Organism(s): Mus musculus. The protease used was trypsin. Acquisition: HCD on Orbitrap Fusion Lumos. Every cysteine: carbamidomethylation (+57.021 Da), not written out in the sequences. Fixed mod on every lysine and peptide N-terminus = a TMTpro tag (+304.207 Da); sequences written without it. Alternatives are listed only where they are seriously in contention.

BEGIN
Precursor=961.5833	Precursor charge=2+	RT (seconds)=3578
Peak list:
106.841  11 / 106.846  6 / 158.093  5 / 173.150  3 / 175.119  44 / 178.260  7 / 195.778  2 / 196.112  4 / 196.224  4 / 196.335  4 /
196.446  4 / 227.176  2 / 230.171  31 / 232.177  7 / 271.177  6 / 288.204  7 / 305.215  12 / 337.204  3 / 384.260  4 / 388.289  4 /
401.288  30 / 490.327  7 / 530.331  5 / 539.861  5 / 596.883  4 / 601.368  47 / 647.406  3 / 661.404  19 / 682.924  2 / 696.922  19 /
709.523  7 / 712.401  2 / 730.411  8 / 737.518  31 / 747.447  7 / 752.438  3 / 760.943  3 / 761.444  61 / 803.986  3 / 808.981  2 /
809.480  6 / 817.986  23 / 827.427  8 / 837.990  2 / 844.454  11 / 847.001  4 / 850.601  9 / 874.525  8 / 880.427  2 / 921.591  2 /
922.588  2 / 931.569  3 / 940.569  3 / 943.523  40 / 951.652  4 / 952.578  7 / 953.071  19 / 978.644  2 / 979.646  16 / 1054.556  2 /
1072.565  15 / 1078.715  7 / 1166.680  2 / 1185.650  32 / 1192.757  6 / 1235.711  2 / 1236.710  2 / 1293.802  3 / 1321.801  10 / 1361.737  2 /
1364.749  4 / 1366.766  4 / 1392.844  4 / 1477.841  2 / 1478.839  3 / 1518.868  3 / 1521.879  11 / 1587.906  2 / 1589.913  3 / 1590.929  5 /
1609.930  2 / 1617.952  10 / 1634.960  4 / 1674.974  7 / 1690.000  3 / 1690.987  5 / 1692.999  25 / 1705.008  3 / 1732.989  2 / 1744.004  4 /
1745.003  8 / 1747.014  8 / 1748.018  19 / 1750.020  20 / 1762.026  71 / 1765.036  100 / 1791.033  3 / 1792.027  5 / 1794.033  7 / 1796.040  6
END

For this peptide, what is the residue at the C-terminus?
R, that is, arginine.

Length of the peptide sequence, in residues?
It has 11 residues.

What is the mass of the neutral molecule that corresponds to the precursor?
Neutral mass: 1921.152 Da; formula: (m/z − 1.00728) × 2.

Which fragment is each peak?
y1+ +R = 175.119; y2+ +L = 288.204; y3+ +L = 401.288; y4+ +E = 530.331; y5+ +A = 601.368; y6+ +E = 730.411; y7+ +N = 844.454; y8+ +V = 943.523; y9+ +E = 1072.565; y10+ +L = 1185.650; b1+ +K = 737.518; b2+ +L = 850.601; b3+ +E = 979.646; b4+ +V = 1078.715; b5+ +N = 1192.757; b5++ = 596.883; b6+ +E = 1321.801; b6++ = 661.404; b7+ +A = 1392.844; b7++ = 696.922; b8+ +E = 1521.879; b8++ = 761.444; b9+ +L = 1634.960; b9++ = 817.986; b10++ +L = 874.525; y1-NH3+ = 158.093; y2-NH3+ = 271.177; y3-NH3+ = 384.260; y6-H2O+ = 712.401; y7-NH3+ = 827.427; y9-H2O+ = 1054.556; b8-H2O++ = 752.438; b9-NH3+ = 1617.952; b9-H2O++ = 808.981; b9-NH3++ = 809.480; a1+ = 709.523; a3+ = 951.652; a6+ = 1293.802; precursor-H2O++ = 952.578; precursor-NH3++ = 953.071; internal-LL = 227.176; intact tag = 305.215

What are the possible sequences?
1. KLEVNEAELLR, very strong

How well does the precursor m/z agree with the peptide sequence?
The deviation from the calculated m/z of 961.5820 is +1.4 ppm.

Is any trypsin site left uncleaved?
Cleavage did not occur after K1; the total is 1.

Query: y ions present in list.
y1, y2, y3, y4, y5, y6, y7, y8, y9 and y10.